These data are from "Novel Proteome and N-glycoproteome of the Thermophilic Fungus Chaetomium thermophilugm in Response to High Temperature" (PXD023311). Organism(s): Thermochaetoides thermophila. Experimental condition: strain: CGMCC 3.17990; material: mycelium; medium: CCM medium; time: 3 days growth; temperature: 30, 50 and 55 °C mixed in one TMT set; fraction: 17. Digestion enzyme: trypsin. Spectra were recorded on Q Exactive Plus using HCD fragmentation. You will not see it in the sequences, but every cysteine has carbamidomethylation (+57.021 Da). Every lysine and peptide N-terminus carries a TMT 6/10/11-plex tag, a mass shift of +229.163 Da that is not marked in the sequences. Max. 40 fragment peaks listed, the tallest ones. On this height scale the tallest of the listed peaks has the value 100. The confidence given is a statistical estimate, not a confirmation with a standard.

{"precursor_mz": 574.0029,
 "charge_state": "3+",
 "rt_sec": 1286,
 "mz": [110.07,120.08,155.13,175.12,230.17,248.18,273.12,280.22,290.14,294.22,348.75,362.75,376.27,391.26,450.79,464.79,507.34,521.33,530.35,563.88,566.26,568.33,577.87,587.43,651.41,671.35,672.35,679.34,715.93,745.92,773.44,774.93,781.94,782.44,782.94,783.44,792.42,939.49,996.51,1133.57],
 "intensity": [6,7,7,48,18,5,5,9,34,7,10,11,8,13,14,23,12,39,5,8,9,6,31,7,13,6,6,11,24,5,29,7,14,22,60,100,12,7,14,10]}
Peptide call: KHGFLIFEDR (0.99)
PTMs: only the fixed ones
Chemical formula: C75[13C]8H128N18[15N]2O19
Share of listed intensity explained: 56%
Cleavages seen: 9 of 9
Protein: Orotidine 5'-phosphate decarboxylase (CTHT_0006880, G0RYJ1)
Residues the ladder does not order: none
Assignments:
110.07: imm H
120.08: imm F
175.12: y(1)+
230.17: tag ion
273.12: y(2)-NH3+
290.14: y(2)+
294.22: b(1)++
362.75: b(2)++
391.26: b(3)++
464.79: b(4)++
521.33: b(5)++
566.26: y(4)+
568.33: precursor-NH3+++
577.87: b(6)++
587.43: b(1)+
651.41: b(7)++
679.34: y(5)+
715.93: b(8)++
773.44: b(9)++
792.42: y(6)+
939.49: y(7)+
996.51: y(8)+
1133.57: y(9)+